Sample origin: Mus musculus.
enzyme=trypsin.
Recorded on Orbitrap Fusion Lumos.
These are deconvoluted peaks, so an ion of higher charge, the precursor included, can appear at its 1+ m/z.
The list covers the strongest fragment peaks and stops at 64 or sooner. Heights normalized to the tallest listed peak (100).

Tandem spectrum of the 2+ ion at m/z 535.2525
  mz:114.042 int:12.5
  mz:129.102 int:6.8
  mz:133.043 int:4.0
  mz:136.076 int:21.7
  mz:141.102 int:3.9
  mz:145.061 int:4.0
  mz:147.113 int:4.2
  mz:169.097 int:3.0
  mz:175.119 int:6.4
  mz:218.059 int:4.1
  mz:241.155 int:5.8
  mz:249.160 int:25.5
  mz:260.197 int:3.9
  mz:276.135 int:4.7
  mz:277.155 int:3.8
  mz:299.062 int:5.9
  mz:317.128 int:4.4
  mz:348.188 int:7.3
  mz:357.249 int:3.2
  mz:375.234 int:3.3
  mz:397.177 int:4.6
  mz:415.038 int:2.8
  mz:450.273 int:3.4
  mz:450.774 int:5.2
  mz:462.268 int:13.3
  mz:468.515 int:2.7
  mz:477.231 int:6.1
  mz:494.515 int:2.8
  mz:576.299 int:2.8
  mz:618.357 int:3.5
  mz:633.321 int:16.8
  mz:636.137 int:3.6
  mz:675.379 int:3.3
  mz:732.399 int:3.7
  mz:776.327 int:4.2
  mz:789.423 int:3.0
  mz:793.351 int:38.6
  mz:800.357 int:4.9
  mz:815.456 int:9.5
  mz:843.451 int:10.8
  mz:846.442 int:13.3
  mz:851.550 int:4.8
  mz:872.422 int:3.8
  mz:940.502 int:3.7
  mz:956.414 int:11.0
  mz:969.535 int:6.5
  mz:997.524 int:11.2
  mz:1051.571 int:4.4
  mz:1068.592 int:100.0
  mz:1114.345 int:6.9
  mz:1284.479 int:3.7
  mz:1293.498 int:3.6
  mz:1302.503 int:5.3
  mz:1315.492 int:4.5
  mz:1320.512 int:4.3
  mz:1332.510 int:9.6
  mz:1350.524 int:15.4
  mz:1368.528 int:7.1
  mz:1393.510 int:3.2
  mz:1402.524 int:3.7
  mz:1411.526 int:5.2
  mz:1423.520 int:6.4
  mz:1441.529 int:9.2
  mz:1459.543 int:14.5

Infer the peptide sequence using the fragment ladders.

At charge 2+, a precursor m/z of 535.2525 gives a neutral mass of 1068.490 Da.

Stepping through the y ions from the C-terminus, beginning from water plus a proton (19.018):
y1 147.113: +128.095 = K
y3 348.188: +201.075 = a gap that could be N + S
y4 477.231: +129.043 = E
y5 576.299: +99.068 = V
y6 633.321: +57.022 = G
y7 793.351: +160.030 = C(+57.02)
y8 956.414: +163.063 = Y
The last y ion falls 113.08 short of MH+, which corresponds to L/I

Reading, N- to C-terminus: LYC(cam)GVE(201.075 Da)K (unresolved stretches are given as masses). Any L could be I.

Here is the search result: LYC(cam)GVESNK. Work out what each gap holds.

201.075 = SN (calculated 201.075)
The whole peptide comes to 1068.491 Da, against 1068.490 measured.

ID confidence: 99%
Fragment assignments:
129.102 y1-H2O
133.043 imm. C(cam)
136.076 imm. Y
147.113 y1
249.160 a2
277.155 b2
317.128 C(cam)GV internal
348.188 y3
397.177 y7(2+)
477.231 y4
576.299 y5
633.321 y6
776.327 y7-NH3
793.351 y7
956.414 y8